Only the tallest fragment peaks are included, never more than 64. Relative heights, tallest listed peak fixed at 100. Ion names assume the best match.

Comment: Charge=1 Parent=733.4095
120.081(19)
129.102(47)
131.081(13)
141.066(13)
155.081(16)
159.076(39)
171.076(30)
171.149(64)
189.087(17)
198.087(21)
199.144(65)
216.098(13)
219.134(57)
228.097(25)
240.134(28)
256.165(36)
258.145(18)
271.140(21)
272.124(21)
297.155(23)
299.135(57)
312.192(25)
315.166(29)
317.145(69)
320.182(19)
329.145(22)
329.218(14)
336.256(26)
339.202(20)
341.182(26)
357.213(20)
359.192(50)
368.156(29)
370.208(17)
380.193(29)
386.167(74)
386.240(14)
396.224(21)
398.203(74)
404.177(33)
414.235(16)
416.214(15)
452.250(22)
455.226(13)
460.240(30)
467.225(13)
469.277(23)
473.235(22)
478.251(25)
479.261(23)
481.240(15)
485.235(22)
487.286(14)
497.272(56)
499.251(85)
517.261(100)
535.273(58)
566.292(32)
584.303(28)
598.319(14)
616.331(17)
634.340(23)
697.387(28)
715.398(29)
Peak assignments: 219.134 y2, 320.182 y3, 478.251 y5, 535.273 y6, 634.340 y7, 199.144 b2, 256.165 b3, 357.213 b4, 414.235 b5, 359.192 y4-H2O, 460.240 y5-H2O, 517.261 y6-H2O, 616.331 y7-H2O, 339.202 b4-H2O, 396.224 b5-H2O, 497.272 b6-H2O, 584.303 b7-H2O, 171.149 a2, 329.218 a4, 386.240 a5, 715.398 precursor-H2O, 198.087 int(GTG-H2O), 216.098 int(GTG), 240.134 int(VGT-H2O), 258.145 int(VGT), 315.166 int(VGTG), 317.145 int(GTGT)
Proposed peptides:
1. VVGTGTSL 99%
Intensity explained: 48%; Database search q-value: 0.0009; Source protein: Dolichyl-diphosphooligosaccharide--protein glycosyltransferase subunit KCP2 (KRTCAP2, Q8N6L1); Protein positions: 2-9; Organism: Homo sapiens; Measured neutral mass: 732.402 Da

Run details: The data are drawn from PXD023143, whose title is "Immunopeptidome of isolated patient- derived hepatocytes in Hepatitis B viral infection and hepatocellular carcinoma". Sampled organism(s): Homo sapiens. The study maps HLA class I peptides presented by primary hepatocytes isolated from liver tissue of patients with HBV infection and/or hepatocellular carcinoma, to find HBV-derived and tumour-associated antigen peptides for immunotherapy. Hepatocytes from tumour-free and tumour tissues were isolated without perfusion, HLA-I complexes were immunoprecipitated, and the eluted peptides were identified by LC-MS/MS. Conditions of this sample: extract: HLA-I bound peptides (immunoprecipitation). Was there a digestion step? No, the peptides were measured without protease treatment. Fragmentation by HCD; spectra measured on Orbitrap Fusion Lumos.